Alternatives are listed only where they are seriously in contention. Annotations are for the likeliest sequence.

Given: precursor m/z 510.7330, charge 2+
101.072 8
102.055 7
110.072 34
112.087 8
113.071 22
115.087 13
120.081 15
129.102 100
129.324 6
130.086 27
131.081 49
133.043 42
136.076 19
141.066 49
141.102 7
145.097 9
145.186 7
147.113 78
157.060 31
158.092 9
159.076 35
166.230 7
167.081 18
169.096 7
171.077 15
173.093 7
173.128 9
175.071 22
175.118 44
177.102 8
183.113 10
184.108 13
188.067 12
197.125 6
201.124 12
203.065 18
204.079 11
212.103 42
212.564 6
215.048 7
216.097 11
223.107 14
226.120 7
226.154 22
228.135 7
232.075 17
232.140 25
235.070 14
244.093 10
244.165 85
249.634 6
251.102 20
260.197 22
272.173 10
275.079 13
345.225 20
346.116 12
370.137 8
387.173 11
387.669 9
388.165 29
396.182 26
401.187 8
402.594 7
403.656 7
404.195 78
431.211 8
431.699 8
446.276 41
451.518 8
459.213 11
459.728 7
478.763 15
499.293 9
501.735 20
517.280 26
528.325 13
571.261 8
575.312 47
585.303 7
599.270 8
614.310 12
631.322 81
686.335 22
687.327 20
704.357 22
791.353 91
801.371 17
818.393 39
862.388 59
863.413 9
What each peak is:
  147.11 y1 +K
  244.17 y2 +P
  404.20 y3 +C[+57.0215]
  517.28 y4 +I
  631.32 y5 +N
  791.35 y6 +C[+57.0215]
  396.18 y6(2+)
  862.39 y7 +A
  431.70 y7(2+)
  159.08 b2 +GT
  129.10 y1-18
  130.09 y1-17
  226.15 y2-18
  387.17 y3-17
  387.67 y6-17(2+)
  141.07 b2-18
  212.10 b3-18
  131.08 a2
  346.12 internal-AC[+57.0215]N
  388.17 internal-C[+57.0215]NI
  133.04 imm C(cam)
Candidate: GTAC[+57.0215]NIC[+57.0215]PK, probability 0.99
Modifications: carbamidomethylation on C4 and carbamidomethylation on C7
Calculated mass: 1019.4528 Da
Matched intensity: 49%
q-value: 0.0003
Residues the ladder does not order: G1-T2

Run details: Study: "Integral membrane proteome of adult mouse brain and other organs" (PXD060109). Derived from Mus musculus. Experimental condition: genotype: wild type; material: spleen; extract: integral membrane fraction (carbonate-extracted); time: adult. The peptides come from proteins digested with trypsin.